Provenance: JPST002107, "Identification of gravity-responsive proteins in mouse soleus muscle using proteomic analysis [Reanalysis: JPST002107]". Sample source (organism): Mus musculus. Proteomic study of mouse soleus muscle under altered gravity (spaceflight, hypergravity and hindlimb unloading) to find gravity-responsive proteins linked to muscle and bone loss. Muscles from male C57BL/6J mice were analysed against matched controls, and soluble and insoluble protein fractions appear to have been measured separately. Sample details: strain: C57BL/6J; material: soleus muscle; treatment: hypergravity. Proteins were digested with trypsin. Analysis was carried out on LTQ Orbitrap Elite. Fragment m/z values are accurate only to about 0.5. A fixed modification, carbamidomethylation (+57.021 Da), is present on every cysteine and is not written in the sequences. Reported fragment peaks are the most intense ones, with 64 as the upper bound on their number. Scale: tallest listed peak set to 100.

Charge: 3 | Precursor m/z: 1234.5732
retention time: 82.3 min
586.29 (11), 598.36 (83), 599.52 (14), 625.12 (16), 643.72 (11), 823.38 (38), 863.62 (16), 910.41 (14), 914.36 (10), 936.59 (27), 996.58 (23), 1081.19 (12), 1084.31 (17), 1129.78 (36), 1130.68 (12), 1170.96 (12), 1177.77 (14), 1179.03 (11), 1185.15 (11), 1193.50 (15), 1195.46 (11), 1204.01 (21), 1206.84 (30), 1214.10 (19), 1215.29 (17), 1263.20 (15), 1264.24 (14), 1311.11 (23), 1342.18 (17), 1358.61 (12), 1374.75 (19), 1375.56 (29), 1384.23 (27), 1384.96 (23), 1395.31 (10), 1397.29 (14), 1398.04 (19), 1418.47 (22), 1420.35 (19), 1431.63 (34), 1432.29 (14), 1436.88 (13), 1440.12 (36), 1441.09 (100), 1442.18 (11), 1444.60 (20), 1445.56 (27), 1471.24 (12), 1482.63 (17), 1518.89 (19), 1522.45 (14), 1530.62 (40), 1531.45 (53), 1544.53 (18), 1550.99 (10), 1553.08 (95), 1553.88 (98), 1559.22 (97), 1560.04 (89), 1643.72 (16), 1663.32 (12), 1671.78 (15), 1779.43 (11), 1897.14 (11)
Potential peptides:
  TGDSGPAGPP(ox)GPP(ox)GPP(ox)GPP(ox)GPPSGGYDFSFLPQPPQEK	35%
Fragment matches: 598.36: y5, 823.38: y7, 936.59: y8, 1081.19: y20^2, 1129.78: y21^2, 1263.20: y24^2, 1530.62: y30^2, 1559.22: y31^2, 1671.78: y34^2, 586.29: b7, 910.41: b11, 1444.60: b17, 1193.50: b27^2, 1440.12: b31^2, 1553.08: b33^2, 1374.75: b30-H2O^2, 599.52: y5 M+1